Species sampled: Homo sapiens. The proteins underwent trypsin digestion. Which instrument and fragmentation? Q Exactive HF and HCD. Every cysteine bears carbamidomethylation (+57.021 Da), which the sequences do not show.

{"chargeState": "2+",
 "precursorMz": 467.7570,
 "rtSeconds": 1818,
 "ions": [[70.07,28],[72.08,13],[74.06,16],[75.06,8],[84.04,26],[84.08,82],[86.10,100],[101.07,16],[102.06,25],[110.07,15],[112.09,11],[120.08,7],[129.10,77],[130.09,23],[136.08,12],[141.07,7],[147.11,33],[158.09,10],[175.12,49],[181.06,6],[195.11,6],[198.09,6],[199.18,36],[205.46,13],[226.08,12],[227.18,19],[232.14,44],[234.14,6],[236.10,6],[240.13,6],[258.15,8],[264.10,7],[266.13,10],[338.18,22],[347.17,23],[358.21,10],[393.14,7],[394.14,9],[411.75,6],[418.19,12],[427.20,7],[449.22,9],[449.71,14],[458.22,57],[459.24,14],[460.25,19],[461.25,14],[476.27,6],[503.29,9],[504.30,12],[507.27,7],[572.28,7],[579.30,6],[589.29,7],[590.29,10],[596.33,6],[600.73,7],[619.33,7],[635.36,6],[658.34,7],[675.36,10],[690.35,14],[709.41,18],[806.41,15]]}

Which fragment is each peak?
147.11 y1 +K
476.27 y4 +SIE
675.36 y6 +QA
338.18 y6^2
806.41 y7 +M
459.24 b4
129.10 y1-H2O
130.09 y1-NH3
258.15 y2-H2O
658.34 y6-NH3
84.04 E-H2O immonium
84.08 K-NH3 immonium
86.10 L/I immonium
101.07 Q immonium
102.06 E immonium

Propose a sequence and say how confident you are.
1. KMQASIEK (highly likely, 95%)

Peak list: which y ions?
y1, y4, y6 and y7.

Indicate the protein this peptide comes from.
Nucleophosmin (NPM1, P06748), residues 250 to 257.

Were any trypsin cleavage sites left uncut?
1 skipped, after K1.